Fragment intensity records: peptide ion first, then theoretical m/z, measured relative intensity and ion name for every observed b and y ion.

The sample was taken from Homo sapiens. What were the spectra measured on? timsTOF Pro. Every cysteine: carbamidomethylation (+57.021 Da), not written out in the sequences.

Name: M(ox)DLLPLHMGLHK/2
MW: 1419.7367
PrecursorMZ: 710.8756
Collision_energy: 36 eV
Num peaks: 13
263.070 37 b2
284.172 18 y2
376.154 71 b3
397.256 27 y3
489.238 29 b4
585.318 68 y5
722.377 7 y6
835.461 27 y7
836.433 60 b7
932.513 100 y8
1045.598 17 y9
1158.682 18 y10
1273.708 14 y11

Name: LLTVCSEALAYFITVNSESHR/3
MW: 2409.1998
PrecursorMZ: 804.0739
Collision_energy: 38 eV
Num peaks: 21
227.175 63 b2
312.178 96 y2
328.223 77 b3
465.225 100 y8++
587.322 62 b5
595.302 92 y10++
615.284 35 y5
712.352 44 y12++
729.327 77 y6
828.396 39 y7
912.450 60 y16++
929.444 7 y8
992.465 84 y17++
1041.999 72 y18++
1042.528 24 y9
1058.555 67 b10
1092.523 41 y19++
1149.065 57 y20++
1189.596 35 y10
1352.659 47 y11
1423.696 17 y12

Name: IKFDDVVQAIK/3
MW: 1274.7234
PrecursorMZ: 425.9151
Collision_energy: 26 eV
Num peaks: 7
331.234 47 y3
389.255 58 b3
409.226 69 b7++
459.293 50 y4
558.361 54 y5
619.309 44 b5
718.377 100 b6

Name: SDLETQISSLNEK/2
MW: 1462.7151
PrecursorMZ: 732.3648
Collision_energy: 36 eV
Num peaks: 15
316.150 25 b3
390.198 71 y3
445.193 55 b4
503.282 42 y4
546.241 56 b5
590.314 100 y5
674.299 22 b6
677.346 77 y6
787.383 69 b7
790.430 60 y7
874.415 64 b8
918.489 55 y8
1019.537 55 y9
1148.579 45 y10
1261.663 55 y11

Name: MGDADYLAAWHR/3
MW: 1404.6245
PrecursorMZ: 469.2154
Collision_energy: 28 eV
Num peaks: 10
312.178 38 y2
498.257 66 y3
569.294 68 y4
640.331 100 y5
653.224 71 b6
753.415 48 y6
766.308 77 b7
916.479 68 y7
1031.506 18 y8
1102.543 43 y9

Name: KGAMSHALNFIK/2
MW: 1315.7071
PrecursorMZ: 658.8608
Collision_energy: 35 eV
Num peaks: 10
260.197 89 y2
521.308 11 y4
612.292 40 b6
634.392 84 y5
683.329 79 b7
796.413 65 b8
842.488 65 y7
929.520 85 y8
1057.525 59 b10
1188.619 100 y11

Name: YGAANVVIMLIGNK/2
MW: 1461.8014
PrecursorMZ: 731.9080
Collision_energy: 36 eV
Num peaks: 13
292.129 79 b3
318.177 81 y3
431.261 80 y4
477.209 100 b5
544.345 46 y5
576.278 99 b6
675.386 67 y6
788.430 67 b8
788.470 55 y7
887.538 76 y8
919.471 52 b9
1100.650 59 y10
1171.687 58 y11

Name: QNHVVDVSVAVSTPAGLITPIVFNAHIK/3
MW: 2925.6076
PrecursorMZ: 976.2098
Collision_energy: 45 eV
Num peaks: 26
380.168 66 b3
397.256 61 y3
468.293 32 y4
479.236 56 b4
489.754 65 b9++
525.272 95 b10++
570.332 70 y10++
578.305 47 b5
693.331 63 b6
729.404 64 y6
792.400 63 b7
795.972 64 y15++
828.473 100 y7
837.944 89 b17++
879.432 90 b8
941.557 10 y8
993.536 43 b20++
1038.609 58 y9
1049.537 66 b10
1139.657 65 y10
1148.606 57 b11
1235.638 69 b12
1252.741 36 y11
1336.686 44 b13
1365.825 19 y12
1422.847 34 y13

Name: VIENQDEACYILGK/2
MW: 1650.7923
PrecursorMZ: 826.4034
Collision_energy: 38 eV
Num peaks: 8
317.218 57 y3
584.304 96 b5
699.331 80 b6
824.433 62 y7
828.373 18 b7
899.411 54 b8
1068.503 65 y9
1310.604 100 y11

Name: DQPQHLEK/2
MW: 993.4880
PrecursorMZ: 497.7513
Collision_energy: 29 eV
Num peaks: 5
244.093 57 b2
389.239 70 y3
526.298 60 y4
654.357 68 y5
751.410 100 y6

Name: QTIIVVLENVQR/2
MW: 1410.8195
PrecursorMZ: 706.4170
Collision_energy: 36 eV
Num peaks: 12
343.198 41 b3
456.282 29 b4
516.289 66 y4
555.350 63 b5
645.331 64 y5
654.419 43 b6
758.416 76 y6
857.484 100 y7
956.552 60 y8
1069.636 84 y9
1182.720 43 y10
1283.768 30 y11

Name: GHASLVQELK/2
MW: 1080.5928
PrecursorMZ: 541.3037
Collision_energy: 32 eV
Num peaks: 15
195.088 60 b2
260.197 59 y2
266.125 46 b3
353.157 98 b4
389.239 46 y3
466.241 45 b5
517.298 62 y4
565.309 67 b6
616.366 58 y5
693.368 49 b7
729.451 28 y6
816.483 62 y7
822.410 35 b8
887.520 100 y8
935.495 19 b9

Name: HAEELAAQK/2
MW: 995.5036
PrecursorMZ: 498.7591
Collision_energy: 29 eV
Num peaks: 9
338.146 26 b3
467.188 63 b4
530.330 25 y5
580.273 100 b5
651.310 85 b6
722.347 35 b7
788.415 9 y7
850.405 45 b8
859.452 43 y8